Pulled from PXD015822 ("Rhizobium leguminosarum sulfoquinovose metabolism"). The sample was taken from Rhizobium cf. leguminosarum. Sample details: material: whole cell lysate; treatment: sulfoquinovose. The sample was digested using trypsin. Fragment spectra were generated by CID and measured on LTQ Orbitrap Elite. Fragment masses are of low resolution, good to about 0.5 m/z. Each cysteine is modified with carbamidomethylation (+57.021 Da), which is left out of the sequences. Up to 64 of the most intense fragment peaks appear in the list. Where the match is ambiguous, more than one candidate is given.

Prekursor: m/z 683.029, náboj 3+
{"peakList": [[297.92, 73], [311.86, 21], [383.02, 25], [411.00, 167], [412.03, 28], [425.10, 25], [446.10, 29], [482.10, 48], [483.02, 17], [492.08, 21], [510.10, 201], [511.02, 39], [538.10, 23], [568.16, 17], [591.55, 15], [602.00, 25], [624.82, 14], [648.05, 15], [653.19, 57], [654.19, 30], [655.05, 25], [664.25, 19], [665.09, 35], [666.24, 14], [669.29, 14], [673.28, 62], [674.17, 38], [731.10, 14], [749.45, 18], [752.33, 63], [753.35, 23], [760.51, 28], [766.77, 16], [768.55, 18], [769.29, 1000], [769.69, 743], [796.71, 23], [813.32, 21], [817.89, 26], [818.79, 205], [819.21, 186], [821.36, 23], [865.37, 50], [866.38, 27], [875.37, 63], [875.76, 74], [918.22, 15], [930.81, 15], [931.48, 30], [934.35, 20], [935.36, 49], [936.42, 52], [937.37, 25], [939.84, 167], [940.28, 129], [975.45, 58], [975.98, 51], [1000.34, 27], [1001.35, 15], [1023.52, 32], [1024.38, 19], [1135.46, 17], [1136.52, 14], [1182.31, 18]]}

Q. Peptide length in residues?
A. Its length is 18 residues.

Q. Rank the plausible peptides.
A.
1. PAELVPACSWAIVDILHR, 99%

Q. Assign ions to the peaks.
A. b3 297.92; b4 411.00; b4 13C 412.03; y3 425.10; a5 482.10; b5-H2O 492.08; b5 510.10; b5 13C 511.02; y4 538.10; y5 653.19; y5 13C 654.19; y6 752.33; y6 13C 753.35; y13++ 769.29; y14++ 818.79; y7 865.37; y15++ 875.37; y8 936.42; y8 13C 937.37; y16++ 939.84; y17++ 975.45

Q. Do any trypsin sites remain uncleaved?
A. There are none.

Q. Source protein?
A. Aldehyde dehydrogenase (A4U53_02900, A0A179BSX8, Rhizobium leguminosarum), residues 172 to 189 (shared; other genes: 10).

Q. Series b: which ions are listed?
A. b3, b4 and b5.

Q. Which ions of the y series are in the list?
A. y3, y4, y5, y6, y7, y8, y13, y14, y15, y16 and y17.